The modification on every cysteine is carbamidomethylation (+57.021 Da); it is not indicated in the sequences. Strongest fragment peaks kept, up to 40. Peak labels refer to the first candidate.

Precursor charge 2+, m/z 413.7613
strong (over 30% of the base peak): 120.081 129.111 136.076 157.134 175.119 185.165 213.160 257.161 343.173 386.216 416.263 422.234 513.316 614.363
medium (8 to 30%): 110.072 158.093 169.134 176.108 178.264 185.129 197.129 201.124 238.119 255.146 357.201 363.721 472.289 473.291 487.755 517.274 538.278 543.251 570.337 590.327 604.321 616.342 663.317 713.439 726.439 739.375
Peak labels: 175.12 [y1 +R]; 416.26 [y4 +AAV]; 513.32 [y5 +P]; 257.16 [y5(2+)]; 614.36 [y6 +T]; 713.44 [y7 +V]; 213.16 [b2 +IV]; 158.09 [y1-NH3]; 185.17 [a2]
Candidate peptides:
1) IVTPAAVR, firm
PTMs: none
Chemical formula: C37H67N11O10
Theoretical neutral mass: 825.5072 Da
Mass error: +1.0 ppm
Intensity explained: 38%
Cleavages seen: 5 of 7
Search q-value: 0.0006
Source protein: Dihydroxy-acid dehydratase protein (ilvDc, Q2K192)
Species: Rhizobium etli

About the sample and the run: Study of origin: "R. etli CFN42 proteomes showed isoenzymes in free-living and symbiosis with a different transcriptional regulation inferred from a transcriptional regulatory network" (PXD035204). The sample derives from Rhizobium etli CFN 42. Comparative proteomics of Rhizobium etli CFN42 grown free-living for 6 h in ammonium-succinate minimal medium versus bacteroids isolated from Phaseolus vulgaris nodules at 18 days post-inoculation. Protein profiles were used to identify condition-specific isoenzymes and to infer transcriptional regulatory networks for each state. Experimental condition: strain: CFN42; material: free-living cells; setting: free-living culture; time: 6 h growth; medium: minimal medium with ammonium chloride and succinate. The peptides come from proteins digested with trypsin. The instrument was LTQ, and the fragmentation method was HCD.